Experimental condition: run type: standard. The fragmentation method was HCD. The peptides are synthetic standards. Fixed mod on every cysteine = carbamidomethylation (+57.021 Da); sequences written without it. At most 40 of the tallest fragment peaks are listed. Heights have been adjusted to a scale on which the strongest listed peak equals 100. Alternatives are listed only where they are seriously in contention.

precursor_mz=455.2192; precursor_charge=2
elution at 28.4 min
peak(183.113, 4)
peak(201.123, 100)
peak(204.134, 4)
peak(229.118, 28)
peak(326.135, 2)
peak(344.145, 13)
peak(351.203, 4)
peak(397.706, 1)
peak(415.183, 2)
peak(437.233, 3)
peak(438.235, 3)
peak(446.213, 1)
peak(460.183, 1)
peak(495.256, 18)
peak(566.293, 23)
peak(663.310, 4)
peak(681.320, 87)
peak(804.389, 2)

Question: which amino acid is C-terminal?
Lysine, symbol K.

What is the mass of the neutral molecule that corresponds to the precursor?
With 1.00728 as the proton mass, (m/z − 1.00728) × 2 = 908.424 Da.

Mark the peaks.
a2 (201.123) | y2 (204.134) | b2 (229.118) | b3-H2O (326.135) | b3 (344.145) | y3 (351.203) | y8++ (397.706) | b4 (415.183) | y4 (438.235) | p-H2O++ (446.213) | y5 (495.256) | y6 (566.293) | y7-H2O (663.310) | y7 (681.320)

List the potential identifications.
DLDAGSFGK
ID confidence: near certain, 99%

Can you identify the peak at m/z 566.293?
m/z 566.293: y6, the last 6 residues (AGSFGK), charge 1+.

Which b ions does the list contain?
b2, b3 and b4.

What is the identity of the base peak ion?
For m/z 201.123, the assignment is a2: the first 2 residues (DL), charge 1+, minus CO.

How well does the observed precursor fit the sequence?
Expected m/z 455.2193; deviation -0.1 ppm.